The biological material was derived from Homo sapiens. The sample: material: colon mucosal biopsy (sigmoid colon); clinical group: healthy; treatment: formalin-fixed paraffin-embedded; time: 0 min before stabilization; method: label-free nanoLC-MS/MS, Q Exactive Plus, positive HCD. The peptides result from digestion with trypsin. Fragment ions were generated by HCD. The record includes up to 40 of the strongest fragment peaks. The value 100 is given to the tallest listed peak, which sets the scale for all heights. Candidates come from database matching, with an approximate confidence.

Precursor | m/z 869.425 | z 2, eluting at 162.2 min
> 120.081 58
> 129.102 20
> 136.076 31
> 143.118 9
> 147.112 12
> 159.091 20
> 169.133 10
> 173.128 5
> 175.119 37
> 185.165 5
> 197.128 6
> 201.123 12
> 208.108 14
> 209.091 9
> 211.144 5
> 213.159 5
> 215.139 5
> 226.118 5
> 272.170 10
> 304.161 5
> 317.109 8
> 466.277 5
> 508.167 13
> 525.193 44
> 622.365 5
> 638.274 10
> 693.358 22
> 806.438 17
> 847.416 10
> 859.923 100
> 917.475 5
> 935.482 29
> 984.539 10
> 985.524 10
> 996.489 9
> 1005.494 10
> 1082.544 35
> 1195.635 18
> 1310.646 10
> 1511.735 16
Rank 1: QPSNDLFEIFEIER isolated at M+1, good
Mods: none
Molecular formula: C78H117N19O26
Calculated mass: 1735.8417 Da
Intensity explained: 65%
Cleavages seen: 8 of 13
Observed mass: 1736.835 Da (M+1 peak)
Stretches of unproven order: Q1-P2, S3-D5, F10-I12
Annotation: y(1) at 175.119, y(2) at 304.161, y(5) at 693.358, y(6) at 806.438, y(7) at 935.482, y(8) at 1082.544, y(9) at 1195.635, y(12) at 1511.735, b(2) at 226.118, y(7)-H2O at 917.475, b(2)-H2O at 208.108, b(2)-NH3 at 209.091, b(5)-NH3 at 525.193, b(6)-NH3 at 638.274, parent-H2O^2+ at 859.923, internal SND at 317.109, Imm-F at 120.081